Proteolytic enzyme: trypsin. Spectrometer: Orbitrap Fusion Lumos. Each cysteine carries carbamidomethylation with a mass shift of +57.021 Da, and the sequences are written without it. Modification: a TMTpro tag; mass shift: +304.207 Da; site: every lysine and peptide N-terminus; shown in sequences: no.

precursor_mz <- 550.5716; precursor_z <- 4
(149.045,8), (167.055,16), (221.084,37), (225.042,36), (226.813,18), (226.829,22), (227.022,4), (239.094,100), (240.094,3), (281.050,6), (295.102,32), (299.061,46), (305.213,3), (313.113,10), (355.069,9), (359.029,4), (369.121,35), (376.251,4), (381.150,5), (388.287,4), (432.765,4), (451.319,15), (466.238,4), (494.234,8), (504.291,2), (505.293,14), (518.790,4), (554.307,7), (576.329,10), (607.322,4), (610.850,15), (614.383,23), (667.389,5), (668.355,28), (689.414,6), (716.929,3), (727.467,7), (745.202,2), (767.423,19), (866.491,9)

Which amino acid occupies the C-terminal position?
K, lysine.

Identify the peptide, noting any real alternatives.
AEYVVILAGDHIYK - 99%

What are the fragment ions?
668.355 -> b3, 614.383 -> y2, 767.423 -> b4, 451.319 -> y1, 610.850 -> y8++, 505.293 -> b2, 866.491 -> b5, 727.467 -> y3, 554.307 -> y7++, 667.389 -> y9++, 381.150 -> int AGDH, 376.251 -> b1, 518.790 -> y6++, 432.765 -> y4++, 305.213 -> intact tag, 716.929 -> y10++

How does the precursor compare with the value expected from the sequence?
Calculated m/z 550.5722 implies an error of -1.1 ppm.

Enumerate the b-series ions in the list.
b1, b2, b3, b4 and b5.

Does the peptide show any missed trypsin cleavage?
No site was missed.